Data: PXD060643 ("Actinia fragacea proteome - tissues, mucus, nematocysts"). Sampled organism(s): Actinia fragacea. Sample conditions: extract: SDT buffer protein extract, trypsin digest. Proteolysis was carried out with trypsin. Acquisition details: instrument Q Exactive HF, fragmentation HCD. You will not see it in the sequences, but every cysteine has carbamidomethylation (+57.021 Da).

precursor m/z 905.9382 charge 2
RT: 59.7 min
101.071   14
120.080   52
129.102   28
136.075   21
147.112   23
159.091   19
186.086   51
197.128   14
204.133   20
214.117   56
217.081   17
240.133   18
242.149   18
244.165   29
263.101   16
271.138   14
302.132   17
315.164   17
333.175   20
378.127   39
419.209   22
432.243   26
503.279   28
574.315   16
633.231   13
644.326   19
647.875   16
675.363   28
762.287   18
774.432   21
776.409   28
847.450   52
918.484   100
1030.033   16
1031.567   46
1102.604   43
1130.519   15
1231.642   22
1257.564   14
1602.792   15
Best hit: FDDTTEALAATTAAVEGK, near certain
Mods: none; Monoisotopic mass: 1809.8632 Da; Mass error: -0.8 ppm; Intensity explained: 63%; Bonds covered: 15 of 17; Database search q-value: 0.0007; Neutral mass: 1809.862 Da
Marked peaks:
y10	918.484
immonium F	120.080
y9	847.450
y11	1031.567
y12	1102.604
b3	378.127
y8	776.409
y1-H2O	129.102
y7	675.363
y5	503.279
y4	432.243
y1	147.112
y13	1231.642
y2	204.133
y3	333.175
internal-AAV	242.149
b7-H2O	762.287
internal-TEA	302.132
y3-H2O	315.164
internal-DT	217.081
y6	574.315
b2	263.101